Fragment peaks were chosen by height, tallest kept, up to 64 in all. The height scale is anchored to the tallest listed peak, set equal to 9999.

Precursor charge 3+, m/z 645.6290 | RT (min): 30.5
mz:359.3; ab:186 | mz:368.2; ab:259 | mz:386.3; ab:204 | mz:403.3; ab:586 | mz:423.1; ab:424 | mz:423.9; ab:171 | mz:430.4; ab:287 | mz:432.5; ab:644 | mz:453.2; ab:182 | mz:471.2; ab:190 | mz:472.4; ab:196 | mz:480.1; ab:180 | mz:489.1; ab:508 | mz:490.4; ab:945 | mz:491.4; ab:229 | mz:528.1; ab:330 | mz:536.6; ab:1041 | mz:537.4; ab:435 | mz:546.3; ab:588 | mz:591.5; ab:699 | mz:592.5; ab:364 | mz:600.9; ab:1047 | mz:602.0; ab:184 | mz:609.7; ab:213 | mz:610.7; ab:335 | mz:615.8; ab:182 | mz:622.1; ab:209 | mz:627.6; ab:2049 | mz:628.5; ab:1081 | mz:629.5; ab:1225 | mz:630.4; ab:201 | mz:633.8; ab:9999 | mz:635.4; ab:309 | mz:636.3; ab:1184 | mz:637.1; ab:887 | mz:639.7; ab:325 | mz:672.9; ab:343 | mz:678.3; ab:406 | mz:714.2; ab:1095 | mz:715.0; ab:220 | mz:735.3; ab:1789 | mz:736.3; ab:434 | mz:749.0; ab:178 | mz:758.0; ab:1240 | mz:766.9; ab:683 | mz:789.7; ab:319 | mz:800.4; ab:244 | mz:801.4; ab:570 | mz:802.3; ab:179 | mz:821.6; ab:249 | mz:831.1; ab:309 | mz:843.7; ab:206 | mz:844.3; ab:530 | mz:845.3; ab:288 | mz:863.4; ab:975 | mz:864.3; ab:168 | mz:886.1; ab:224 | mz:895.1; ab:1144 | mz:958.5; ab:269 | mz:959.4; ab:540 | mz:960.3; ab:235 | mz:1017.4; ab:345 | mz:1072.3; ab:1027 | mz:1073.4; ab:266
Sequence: N[Deamidated]NQTGNDVDIQGSTSQQK (50%); or NNQTGN[Deamidated]DVDIQGSTSQQK (20%); or NN[Deamidated]QTGNDVDIQGSTSQQK (20%); or NNQ[Deamidated]TGNDVDIQGSTSQQK (5%)
Taxon: Butyrivibrio fibrisolvens
Precursor neutral mass: 1933.865 Da
Assignments, taking the likeliest candidate:
mz:359.3; ab:186; label:unassigned | mz:368.2; ab:259; label:unassigned | mz:386.3; ab:204; label:unassigned | mz:403.3; ab:586; label:y3 | mz:423.1; ab:424; label:unassigned | mz:423.9; ab:171; label:unassigned | mz:430.4; ab:287; label:unassigned | mz:432.5; ab:644; label:unassigned | mz:453.2; ab:182; label:unassigned | mz:471.2; ab:190; label:unassigned | mz:472.4; ab:196; label:unassigned | mz:480.1; ab:180; label:unassigned | mz:489.1; ab:508; label:unassigned | mz:490.4; ab:945; label:y4 | mz:491.4; ab:229; label:y4 M+1 | mz:528.1; ab:330; label:unassigned | mz:536.6; ab:1041; label:b10(2+) | mz:537.4; ab:435; label:unassigned | mz:546.3; ab:588; label:y10(2+) | mz:591.5; ab:699; label:unassigned | mz:592.5; ab:364; label:unassigned | mz:600.9; ab:1047; label:b11(2+) | mz:602.0; ab:184; label:unassigned | mz:609.7; ab:213; label:unassigned | mz:610.7; ab:335; label:unassigned | mz:615.8; ab:182; label:unassigned | mz:622.1; ab:209; label:unassigned | mz:627.6; ab:2049; label:unassigned | mz:628.5; ab:1081; label:unassigned | mz:629.5; ab:1225; label:b12(2+) | mz:630.4; ab:201; label:unassigned | mz:633.8; ab:9999; label:unassigned | mz:635.4; ab:309; label:unassigned | mz:636.3; ab:1184; label:unassigned | mz:637.1; ab:887; label:unassigned | mz:639.7; ab:325; label:unassigned | mz:672.9; ab:343; label:b13(2+) | mz:678.3; ab:406; label:y6 | mz:714.2; ab:1095; label:b14-18(2+) | mz:715.0; ab:220; label:unassigned | mz:735.3; ab:1789; label:y7 | mz:736.3; ab:434; label:y7 M+1 | mz:749.0; ab:178; label:unassigned | mz:758.0; ab:1240; label:b15-18(2+) | mz:766.9; ab:683; label:b15(2+) | mz:789.7; ab:319; label:unassigned | mz:800.4; ab:244; label:unassigned | mz:801.4; ab:570; label:unassigned | mz:802.3; ab:179; label:unassigned | mz:821.6; ab:249; label:unassigned | mz:831.1; ab:309; label:unassigned | mz:843.7; ab:206; label:unassigned | mz:844.3; ab:530; label:b8 | mz:845.3; ab:288; label:unassigned | mz:863.4; ab:975; label:y8 | mz:864.3; ab:168; label:y8 M+1 | mz:886.1; ab:224; label:unassigned | mz:895.1; ab:1144; label:b17(2+) | mz:958.5; ab:269; label:unassigned | mz:959.4; ab:540; label:b9 | mz:960.3; ab:235; label:b9 M+1 | mz:1017.4; ab:345; label:unassigned | mz:1072.3; ab:1027; label:b10 | mz:1073.4; ab:266; label:b10 M+1

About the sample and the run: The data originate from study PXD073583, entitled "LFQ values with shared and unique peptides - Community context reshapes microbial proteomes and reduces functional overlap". The sample: medium: YCFA medium. The peptides come from proteins digested with trypsin. Ion dissociation was performed by CID. MS2 resolution: low (0.5 m/z tolerance).